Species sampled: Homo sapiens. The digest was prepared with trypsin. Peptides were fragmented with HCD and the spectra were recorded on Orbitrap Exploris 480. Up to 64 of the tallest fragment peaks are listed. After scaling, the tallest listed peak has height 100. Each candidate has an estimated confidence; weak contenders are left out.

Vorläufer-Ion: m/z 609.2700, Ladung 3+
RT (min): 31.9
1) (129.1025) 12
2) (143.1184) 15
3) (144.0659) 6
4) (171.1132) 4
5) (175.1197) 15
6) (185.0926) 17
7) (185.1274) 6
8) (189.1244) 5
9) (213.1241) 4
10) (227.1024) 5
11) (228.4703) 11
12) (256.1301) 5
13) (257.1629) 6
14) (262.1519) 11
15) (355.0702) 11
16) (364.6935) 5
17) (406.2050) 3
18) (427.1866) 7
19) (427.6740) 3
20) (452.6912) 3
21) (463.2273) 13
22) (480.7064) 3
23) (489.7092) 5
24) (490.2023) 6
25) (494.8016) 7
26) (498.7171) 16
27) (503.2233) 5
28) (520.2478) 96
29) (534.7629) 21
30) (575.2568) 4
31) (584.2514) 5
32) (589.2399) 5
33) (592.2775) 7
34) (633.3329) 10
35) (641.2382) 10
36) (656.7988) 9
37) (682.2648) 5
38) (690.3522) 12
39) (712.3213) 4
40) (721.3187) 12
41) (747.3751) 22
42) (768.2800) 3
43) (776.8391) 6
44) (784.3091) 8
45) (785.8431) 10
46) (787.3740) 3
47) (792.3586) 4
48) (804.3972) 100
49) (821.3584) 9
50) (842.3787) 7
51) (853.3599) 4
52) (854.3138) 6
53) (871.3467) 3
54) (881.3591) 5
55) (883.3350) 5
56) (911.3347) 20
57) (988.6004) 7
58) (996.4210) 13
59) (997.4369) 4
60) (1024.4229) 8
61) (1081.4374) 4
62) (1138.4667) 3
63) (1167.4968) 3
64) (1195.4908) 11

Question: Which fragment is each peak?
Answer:
| m/z | ion |
|---|---|
| 175.1197 | y1 |
| 364.6935 | y6²⁺ |
| 534.7629 | y10²⁺ |
| 592.2775 | y11²⁺ |
| 656.7988 | y12²⁺ |
| 721.3187 | y13²⁺ |
| 785.8431 | y14²⁺ |
| 821.3584 | y15²⁺ |
| 185.0926 | b2 |
| 256.1301 | b3 |
| 712.3213 | y13-H2O²⁺ |
| 776.8391 | y14-H2O²⁺ |
| 854.3138 | b9-H2O |

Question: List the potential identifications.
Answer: (+42.01)-AAAEEEDGGPEGPNRER - 99%

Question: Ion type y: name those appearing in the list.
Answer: y1, y6, y10, y11, y12, y13, y14 and y15.

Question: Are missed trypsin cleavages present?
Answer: 1; cleavage was missed after R15.